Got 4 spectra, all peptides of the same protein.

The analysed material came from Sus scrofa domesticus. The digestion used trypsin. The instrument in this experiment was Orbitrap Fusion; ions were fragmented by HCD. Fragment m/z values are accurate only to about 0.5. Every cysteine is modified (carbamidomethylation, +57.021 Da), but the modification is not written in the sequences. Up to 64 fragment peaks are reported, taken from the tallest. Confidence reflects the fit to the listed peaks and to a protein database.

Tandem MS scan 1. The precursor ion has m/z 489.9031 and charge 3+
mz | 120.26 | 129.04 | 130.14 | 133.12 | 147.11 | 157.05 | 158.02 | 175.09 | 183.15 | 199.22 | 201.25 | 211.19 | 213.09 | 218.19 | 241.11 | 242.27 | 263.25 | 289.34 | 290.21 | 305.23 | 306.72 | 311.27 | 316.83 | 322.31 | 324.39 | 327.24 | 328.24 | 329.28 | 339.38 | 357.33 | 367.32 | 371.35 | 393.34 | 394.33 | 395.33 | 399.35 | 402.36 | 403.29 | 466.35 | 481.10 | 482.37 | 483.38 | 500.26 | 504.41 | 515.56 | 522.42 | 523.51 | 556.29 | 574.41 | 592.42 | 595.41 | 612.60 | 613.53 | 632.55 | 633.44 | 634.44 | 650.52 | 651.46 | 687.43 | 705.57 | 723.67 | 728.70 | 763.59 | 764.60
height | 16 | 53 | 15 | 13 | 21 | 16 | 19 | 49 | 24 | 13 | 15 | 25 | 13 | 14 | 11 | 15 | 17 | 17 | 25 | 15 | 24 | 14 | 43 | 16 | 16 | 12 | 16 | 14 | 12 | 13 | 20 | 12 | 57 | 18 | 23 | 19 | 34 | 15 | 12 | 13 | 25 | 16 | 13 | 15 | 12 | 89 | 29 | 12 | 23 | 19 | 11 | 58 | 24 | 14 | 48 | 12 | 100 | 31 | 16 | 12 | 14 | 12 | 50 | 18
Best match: AGSSCEILQEAFR (secure, 99%)
Fragment ions: 120.26 = immonium F | 129.04 = b2 | 175.09 = y1 | 322.31 = y2 | 393.34 = y3 | 394.33 = y3 isotope | 504.41 = y4-H2O | 522.42 = y4 | 523.51 = y4 isotope | 592.42 = b6 | 650.52 = y5 | 651.46 = y5 isotope | 763.59 = y6 | 764.60 = y6 isotope

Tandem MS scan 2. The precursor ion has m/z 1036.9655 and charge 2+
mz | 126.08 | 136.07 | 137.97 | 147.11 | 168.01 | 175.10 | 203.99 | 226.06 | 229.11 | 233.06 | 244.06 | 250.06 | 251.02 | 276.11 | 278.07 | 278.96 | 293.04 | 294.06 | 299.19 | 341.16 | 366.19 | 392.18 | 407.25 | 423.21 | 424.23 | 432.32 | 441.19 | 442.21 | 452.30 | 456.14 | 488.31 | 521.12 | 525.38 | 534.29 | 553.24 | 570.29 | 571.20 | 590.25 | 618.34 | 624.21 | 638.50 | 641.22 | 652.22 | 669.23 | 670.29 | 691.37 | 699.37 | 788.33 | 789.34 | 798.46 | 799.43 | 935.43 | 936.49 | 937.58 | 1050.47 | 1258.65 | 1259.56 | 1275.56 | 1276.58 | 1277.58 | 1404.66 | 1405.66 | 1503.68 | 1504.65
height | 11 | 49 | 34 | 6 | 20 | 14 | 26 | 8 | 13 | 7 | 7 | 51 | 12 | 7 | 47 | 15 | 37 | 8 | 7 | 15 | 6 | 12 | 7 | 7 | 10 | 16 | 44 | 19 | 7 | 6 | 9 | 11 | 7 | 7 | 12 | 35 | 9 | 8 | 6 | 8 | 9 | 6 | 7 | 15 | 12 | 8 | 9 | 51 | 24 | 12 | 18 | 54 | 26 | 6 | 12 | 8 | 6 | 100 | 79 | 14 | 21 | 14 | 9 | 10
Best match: NYYEVEPQDFPGSDKER (secure, 99%)
Fragment ions: 136.07 = immonium Y | 175.10 = y1 | 250.06 = a2 | 278.07 = b2 | 423.21 = b3-H2O | 424.23 = b3-NH3 | 432.32 = y3 | 441.19 = b3 | 553.24 = b4-NH3 | 570.29 = b4 | 571.20 = b4 isotope | 590.25 = y10++ | 638.50 = y11++ | 641.22 = a5 | 652.22 = b5-NH3 | 669.23 = b5 | 691.37 = y6 | 788.33 = y7 | 789.34 = y7 isotope | 798.46 = b6 | 935.43 = y8 | 936.49 = y8 isotope | 1050.47 = y9 | 1258.65 = y11-NH3 | 1259.56 = y11-NH3 isotope | 1275.56 = y11 | 1276.58 = y11 isotope | 1404.66 = y12 | 1405.66 = y12 isotope | 1503.68 = y13 | 1504.65 = y13 isotope

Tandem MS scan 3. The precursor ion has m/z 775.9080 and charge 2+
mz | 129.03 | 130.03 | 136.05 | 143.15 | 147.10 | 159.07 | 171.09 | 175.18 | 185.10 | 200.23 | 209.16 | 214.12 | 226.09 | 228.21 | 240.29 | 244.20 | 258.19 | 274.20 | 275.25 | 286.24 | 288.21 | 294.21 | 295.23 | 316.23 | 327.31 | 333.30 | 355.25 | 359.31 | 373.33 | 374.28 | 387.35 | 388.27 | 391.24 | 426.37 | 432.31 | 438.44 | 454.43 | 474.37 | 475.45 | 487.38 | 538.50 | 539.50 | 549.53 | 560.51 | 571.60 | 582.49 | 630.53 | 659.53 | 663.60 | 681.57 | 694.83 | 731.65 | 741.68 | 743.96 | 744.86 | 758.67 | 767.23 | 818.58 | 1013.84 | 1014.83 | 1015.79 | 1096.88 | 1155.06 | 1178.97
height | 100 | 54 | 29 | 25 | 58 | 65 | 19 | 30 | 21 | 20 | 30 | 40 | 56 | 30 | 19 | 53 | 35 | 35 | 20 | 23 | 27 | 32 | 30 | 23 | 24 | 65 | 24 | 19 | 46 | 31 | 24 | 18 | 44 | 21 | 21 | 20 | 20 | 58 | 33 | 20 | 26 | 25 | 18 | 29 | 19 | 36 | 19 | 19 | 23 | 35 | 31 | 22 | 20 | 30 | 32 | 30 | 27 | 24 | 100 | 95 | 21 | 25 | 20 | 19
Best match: DKFM(+15.99)PGTVVQVWK (secure, 99%)
Fragment ions: 129.03 = y1-H2O | 147.10 = y1 | 159.07 = immonium W | 226.09 = b2-H2O | 244.20 = b2 | 316.23 = y2-NH3 | 333.30 = y2 | 373.33 = b3-H2O | 391.24 = b3 | 432.31 = y3 | 538.50 = b4 | 560.51 = y4 | 659.53 = y5 | 758.67 = y6 | 767.23 = p-H2O++ | 1013.84 = y9

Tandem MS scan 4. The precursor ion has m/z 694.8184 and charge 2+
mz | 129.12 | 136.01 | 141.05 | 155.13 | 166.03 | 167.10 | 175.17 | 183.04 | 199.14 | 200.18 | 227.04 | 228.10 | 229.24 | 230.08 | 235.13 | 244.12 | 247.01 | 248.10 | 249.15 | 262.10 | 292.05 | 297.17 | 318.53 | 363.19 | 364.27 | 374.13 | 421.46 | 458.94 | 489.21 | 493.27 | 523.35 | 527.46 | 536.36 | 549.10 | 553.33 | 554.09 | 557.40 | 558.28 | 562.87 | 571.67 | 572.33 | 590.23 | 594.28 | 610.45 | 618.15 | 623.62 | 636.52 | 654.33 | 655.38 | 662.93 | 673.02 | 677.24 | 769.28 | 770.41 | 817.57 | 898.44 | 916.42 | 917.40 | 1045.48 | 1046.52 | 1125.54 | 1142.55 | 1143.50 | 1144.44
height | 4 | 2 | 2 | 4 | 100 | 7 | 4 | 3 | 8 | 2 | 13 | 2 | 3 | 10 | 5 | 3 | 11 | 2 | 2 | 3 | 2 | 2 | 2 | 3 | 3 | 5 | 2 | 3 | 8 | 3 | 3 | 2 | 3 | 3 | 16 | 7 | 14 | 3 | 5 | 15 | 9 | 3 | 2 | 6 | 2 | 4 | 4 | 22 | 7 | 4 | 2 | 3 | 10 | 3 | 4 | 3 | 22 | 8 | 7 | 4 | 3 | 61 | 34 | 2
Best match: VM(+15.99)PEFDTPGHSR (secure, 99%)
Fragment ions: 175.17 = y1 | 229.24 = b2-H2O | 230.08 = b2-NH3 | 244.12 = y2-H2O | 247.01 = b2 | 262.10 = y2 | 523.35 = y9++ | 553.33 = y5 | 571.67 = y10++ | 654.33 = y6 | 655.38 = y6 isotope | 769.28 = y7 | 770.41 = y7 isotope | 898.44 = y8-H2O | 916.42 = y8 | 917.40 = y8 isotope | 1045.48 = y9 | 1046.52 = y9 isotope | 1125.54 = y10-NH3 | 1142.55 = y10 | 1143.50 = y10 isotope

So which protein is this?
Beta-hexosaminidase subunit beta (HEXB, Q29548).

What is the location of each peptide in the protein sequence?
AGSSCEILQEAFR (63-75), VMPEFDTPGHSR (259-270), DKFMPGTVVQVWK (387-399), NYYEVEPQDFPGSDKER (436-452).

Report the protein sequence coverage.
The coverage comes to 55 of 531 residues, or 10%.